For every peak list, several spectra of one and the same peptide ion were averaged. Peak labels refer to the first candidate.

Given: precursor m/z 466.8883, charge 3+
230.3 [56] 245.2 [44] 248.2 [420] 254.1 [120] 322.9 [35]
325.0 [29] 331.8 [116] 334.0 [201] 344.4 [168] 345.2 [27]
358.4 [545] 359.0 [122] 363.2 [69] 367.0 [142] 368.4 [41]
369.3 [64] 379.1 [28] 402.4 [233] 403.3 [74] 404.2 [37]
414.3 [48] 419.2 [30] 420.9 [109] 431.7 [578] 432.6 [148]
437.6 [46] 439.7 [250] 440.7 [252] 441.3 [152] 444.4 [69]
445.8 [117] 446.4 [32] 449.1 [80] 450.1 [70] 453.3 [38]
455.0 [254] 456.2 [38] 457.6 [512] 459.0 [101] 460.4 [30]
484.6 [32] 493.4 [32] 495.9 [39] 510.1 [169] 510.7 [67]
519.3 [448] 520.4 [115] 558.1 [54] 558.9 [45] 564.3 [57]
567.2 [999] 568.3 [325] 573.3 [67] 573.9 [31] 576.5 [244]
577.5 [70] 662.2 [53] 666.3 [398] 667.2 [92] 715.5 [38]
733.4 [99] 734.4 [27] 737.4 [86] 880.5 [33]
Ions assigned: 248.2 (y2) | 254.1 (b2) | 331.8 (b5++) | 334.0 (y6++) | 358.4 (b6-H2O++) | 363.2 (y3) | 367.0 (b6++) | 369.3 (y7++) | 414.3 (b3) | 431.7 (b7-H2O++) | 440.7 (b7++) | 493.4 (y9++) | 519.3 (y5) | 520.4 (y5 isotope) | 567.2 (b10-H2O++) | 573.3 (y10++) | 576.5 (b10++) | 662.2 (b5) | 666.3 (y6) | 667.2 (y6 isotope) | 733.4 (b6) | 734.4 (b6 isotope) | 737.4 (y7) | 880.5 (b7)
Possible identities:
* RPC(+57.02)FTAM(+15.99)GVDTK (prob. 99%)
PTMs: carbamidomethylation on C3 and oxidation on M7
Calculated mass: 1397.6432 Da
Intensity explained: 57%
Cleavages seen: 7 of 11
Source protein: Albumin (ALB, P19121)
Residues: 513-524

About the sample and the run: The biological material was derived from Gallus gallus. Frag. method: CID. Fragments were measured at unit resolution, so match them within 0.5 m/z.